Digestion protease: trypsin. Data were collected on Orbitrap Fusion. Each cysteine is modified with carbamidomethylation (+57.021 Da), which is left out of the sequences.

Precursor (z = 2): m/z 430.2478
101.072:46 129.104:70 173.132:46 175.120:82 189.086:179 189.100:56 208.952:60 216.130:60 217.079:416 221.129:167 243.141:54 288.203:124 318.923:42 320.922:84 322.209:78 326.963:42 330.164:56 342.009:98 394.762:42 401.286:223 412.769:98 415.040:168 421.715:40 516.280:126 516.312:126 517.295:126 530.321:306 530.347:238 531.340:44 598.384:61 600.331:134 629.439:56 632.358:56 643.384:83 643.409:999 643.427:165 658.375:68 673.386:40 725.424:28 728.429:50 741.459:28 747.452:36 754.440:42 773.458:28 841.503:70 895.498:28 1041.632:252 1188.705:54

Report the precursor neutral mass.
858.481 Da = 2 × (m/z − 1.00728).

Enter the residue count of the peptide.
Residues: 7.

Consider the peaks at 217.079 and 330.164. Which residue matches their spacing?
The residue matching the gap of 113.085 is leucine or isoleucine (L/I), residue mass 113.084.

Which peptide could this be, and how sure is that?
TDIEILR 95%

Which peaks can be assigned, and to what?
{"643.409": "y5", "217.079": "b2", "530.321": "y4", "401.286": "y3", "189.086": "a2", "288.203": "y2", "175.120": "y1", "322.209": "y5^2+", "330.164": "b3"}